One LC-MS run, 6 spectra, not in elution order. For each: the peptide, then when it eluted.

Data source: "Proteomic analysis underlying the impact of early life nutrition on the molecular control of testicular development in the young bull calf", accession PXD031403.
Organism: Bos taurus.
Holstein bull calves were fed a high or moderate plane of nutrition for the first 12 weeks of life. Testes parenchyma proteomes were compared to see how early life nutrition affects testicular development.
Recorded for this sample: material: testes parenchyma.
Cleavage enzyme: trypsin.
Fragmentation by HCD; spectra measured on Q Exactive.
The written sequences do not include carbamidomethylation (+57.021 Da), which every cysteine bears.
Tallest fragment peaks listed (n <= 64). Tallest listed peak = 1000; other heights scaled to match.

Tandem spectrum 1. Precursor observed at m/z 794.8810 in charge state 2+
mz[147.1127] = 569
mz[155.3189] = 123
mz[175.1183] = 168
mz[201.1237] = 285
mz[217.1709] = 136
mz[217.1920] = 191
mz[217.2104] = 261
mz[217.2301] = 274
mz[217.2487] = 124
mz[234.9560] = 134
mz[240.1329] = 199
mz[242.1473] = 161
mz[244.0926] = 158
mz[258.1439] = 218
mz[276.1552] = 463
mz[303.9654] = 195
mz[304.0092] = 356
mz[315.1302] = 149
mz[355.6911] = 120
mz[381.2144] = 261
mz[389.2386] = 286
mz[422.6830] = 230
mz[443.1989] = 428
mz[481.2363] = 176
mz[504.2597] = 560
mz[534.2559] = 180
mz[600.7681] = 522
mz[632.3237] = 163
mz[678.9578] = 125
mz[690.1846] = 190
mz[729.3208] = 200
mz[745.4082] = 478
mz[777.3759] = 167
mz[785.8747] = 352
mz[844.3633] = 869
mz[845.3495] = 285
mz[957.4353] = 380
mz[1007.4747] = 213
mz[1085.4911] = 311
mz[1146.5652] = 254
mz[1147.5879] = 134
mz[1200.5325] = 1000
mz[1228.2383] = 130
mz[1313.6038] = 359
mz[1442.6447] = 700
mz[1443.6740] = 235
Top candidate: GGRGDAGSADIQDLEK
Estimated confidence: confident
Labelled peaks: 147.1127 y1 | 242.1473 internal IQ | 244.0926 internal QD | 258.1439 y2-H2O | 276.1552 y2 | 389.2386 y3 | 422.6830 b10 2+ | 443.1989 b5 | 504.2597 y4 | 600.7681 b13 2+ | 632.3237 y5 | 729.3208 b9 | 745.4082 y6 | 785.8747 parent-H2O 2+ | 844.3633 b10 | 957.4353 b11 | 1085.4911 b12 | 1146.5652 y11 | 1200.5325 b13 | 1313.6038 b14 | 1442.6447 b15
RT (min): 34.2

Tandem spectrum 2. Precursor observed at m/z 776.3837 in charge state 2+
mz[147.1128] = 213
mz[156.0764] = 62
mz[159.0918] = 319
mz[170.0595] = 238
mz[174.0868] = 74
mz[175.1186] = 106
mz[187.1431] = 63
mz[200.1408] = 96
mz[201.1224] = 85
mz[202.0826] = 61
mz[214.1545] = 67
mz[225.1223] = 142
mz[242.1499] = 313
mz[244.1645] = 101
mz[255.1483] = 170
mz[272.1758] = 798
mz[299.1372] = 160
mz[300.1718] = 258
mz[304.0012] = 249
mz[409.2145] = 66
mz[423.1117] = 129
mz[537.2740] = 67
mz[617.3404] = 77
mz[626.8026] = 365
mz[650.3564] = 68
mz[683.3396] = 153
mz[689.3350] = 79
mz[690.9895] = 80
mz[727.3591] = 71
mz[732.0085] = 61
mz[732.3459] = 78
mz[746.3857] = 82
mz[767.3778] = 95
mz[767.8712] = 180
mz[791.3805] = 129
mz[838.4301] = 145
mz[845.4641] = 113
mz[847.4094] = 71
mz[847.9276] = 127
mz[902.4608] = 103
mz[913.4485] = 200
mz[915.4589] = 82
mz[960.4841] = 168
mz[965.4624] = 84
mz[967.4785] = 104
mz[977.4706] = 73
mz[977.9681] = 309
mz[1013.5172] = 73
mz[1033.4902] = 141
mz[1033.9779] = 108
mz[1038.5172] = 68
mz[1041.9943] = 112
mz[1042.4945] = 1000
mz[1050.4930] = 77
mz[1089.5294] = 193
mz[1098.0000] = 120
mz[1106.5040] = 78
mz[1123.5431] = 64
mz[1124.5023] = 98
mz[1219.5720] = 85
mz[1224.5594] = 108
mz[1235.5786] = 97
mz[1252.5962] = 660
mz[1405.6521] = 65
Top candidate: WIYEDVERQWK
Estimated confidence: confident
Labelled peaks: 147.1128 y1 | 159.0918 imm(W) | 272.1758 a2 | 300.1718 b2 | 617.3404 y4 | 626.8026 y9 2+ | 683.3396 y10 2+ | 746.3857 y5 | 767.3778 parent-H2O 2+ | 767.8712 parent-NH3 2+ | 845.4641 y6 | 960.4841 y7 | 1089.5294 y8 | 1219.5720 b9 | 1235.5786 y9-NH3 | 1252.5962 y9 | 1405.6521 b10
Another precursor seems to contribute: LQEEMLQREEAESTLQSFR (3+, m/z 775.38): 175.1186 y1 | 242.1499 b2 | 537.2740 y4 | 650.3564 y5 | 967.4785 y8 | 1038.5172 y9
RT (min): 71.4

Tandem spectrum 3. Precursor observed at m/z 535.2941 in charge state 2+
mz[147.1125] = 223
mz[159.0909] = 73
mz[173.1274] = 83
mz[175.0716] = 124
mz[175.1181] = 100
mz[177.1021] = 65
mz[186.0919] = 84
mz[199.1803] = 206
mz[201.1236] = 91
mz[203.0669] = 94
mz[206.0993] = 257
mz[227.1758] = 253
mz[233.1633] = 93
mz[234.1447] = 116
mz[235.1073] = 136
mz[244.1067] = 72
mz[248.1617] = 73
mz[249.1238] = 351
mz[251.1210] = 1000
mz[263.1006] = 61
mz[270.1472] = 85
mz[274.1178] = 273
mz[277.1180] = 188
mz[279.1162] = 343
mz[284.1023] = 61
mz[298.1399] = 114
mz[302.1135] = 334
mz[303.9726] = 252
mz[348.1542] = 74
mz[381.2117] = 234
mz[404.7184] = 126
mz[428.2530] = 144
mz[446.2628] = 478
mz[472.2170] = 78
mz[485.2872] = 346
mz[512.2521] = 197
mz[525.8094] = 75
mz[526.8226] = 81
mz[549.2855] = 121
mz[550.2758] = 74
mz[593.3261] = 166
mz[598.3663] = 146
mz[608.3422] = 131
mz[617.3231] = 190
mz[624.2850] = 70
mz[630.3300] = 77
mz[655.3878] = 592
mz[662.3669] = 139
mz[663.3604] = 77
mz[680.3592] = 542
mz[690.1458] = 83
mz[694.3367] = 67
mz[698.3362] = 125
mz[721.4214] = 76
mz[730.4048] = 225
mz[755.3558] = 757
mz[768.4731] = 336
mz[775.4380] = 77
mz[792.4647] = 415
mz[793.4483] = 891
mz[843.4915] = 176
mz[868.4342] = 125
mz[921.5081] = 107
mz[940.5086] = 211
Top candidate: DWLGLGGPVR
Estimated confidence: confident
Labelled peaks: 159.0909 imm(W) | 175.1181 y1 | 274.1178 a2 | 284.1023 b2-H2O | 302.1135 b2 | 472.2170 b4 | 485.2872 y5 | 598.3663 y6 | 655.3878 y7 | 768.4731 y8
Another precursor seems to contribute: MFLSFPTTK (2+, m/z 536.28): 147.1125 y1 | 248.1617 y2 | 279.1162 b2 | 446.2628 y4 | 593.3261 y5 | 680.3592 y6 | 793.4483 y7 | 940.5086 y8
RT (min): 80.7

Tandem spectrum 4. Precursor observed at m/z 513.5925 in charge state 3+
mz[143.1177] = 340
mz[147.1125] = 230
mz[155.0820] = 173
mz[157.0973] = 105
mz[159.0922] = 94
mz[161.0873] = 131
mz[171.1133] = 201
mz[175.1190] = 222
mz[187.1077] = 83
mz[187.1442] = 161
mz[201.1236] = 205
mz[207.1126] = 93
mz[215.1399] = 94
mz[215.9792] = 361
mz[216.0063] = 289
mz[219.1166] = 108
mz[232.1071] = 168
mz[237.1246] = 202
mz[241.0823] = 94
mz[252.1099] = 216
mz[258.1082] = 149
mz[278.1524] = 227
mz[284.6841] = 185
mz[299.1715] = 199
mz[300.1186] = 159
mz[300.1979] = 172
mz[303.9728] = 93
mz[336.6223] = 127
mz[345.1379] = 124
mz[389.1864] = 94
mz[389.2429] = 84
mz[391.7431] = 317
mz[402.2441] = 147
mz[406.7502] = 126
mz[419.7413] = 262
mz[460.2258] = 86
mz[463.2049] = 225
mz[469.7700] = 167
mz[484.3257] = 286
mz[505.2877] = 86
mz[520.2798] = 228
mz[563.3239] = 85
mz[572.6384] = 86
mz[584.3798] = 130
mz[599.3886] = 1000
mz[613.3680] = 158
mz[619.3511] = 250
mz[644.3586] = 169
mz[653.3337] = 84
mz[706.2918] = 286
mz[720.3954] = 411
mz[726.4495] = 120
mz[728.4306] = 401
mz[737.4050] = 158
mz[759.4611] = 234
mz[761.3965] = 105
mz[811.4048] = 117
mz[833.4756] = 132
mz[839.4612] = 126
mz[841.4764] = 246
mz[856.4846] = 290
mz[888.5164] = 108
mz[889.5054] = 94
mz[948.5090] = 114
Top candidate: HGGPNQDLTVLEMK
Estimated confidence: confident
Labelled peaks: 147.1125 y1 | 232.1071 b5 2+ | 252.1099 b3 | 278.1524 y2 | 345.1379 b7-NH3 2+ | 389.1864 y3-H2O | 463.2049 b5 | 520.2798 y4 | 619.3511 y5 | 706.2918 b7 | 720.3954 y6 | 833.4756 y7 | 948.5090 y8
Another precursor seems to contribute: GLQEPLTLR (2+, m/z 513.80): 171.1133 b2 | 175.1190 y1 | 299.1715 b3 | 599.3886 y5 | 728.4306 y6 | 856.4846 y7
RT (min): 57.1

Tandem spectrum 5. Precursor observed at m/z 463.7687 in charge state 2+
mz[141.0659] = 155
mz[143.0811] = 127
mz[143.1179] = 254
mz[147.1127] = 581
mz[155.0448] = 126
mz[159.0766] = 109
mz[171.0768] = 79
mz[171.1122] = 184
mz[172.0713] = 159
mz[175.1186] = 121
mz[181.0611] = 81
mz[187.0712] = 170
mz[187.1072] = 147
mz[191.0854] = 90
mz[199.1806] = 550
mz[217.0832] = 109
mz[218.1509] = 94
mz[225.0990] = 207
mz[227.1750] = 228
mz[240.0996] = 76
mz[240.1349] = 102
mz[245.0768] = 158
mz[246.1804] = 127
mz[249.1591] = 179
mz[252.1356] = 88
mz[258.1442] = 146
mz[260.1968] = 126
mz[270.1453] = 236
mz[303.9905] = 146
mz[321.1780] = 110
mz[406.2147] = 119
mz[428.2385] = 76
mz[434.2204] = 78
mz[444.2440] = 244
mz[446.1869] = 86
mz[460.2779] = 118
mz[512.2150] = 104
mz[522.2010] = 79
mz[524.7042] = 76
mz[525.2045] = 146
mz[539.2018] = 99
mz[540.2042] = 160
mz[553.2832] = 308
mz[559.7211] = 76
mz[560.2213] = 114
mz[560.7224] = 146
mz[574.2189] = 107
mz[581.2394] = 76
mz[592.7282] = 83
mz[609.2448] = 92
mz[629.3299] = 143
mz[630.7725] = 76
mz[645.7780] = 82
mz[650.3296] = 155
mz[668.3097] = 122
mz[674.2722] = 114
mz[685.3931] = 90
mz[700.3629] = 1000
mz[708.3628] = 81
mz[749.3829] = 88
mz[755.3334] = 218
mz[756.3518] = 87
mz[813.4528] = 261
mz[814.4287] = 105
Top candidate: ILAANPEAK
Estimated confidence: confident
Labelled peaks: 147.1127 y1 | 199.1806 a2 | 218.1509 y2 | 227.1750 b2 | 444.2440 y4 | 629.3299 y6 | 700.3629 y7 | 813.4528 y8
RT (min): 27.0

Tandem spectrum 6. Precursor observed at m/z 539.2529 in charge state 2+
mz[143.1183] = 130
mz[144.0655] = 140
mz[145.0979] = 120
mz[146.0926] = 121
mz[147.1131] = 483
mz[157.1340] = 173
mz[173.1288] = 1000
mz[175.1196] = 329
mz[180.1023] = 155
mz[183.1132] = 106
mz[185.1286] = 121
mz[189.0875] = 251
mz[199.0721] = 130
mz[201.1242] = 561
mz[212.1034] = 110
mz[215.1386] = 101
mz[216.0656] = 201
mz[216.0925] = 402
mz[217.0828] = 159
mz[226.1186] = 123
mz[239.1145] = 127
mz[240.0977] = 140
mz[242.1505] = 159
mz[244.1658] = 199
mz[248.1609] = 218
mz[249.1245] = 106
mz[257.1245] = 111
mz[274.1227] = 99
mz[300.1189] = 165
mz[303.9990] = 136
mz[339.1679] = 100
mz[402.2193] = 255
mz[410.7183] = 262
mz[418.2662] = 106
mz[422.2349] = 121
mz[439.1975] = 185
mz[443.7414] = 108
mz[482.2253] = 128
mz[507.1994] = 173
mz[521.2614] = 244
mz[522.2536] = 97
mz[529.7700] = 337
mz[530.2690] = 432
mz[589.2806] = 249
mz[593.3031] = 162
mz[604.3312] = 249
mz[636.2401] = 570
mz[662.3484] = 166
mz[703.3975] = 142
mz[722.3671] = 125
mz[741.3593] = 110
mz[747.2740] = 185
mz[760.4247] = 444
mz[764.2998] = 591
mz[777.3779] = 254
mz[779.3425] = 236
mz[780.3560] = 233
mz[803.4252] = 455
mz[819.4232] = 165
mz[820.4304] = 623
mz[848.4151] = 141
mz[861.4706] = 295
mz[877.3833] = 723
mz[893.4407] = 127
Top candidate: SLLQECGDR
Estimated confidence: confident
Labelled peaks: 173.1288 a2 | 175.1196 y1 | 183.1132 b2-H2O | 201.1242 b2 | 439.1975 y7 2+ | 507.1994 y4 | 636.2401 y5 | 747.2740 y6-NH3 | 764.2998 y6 | 877.3833 y7
RT (min): 32.3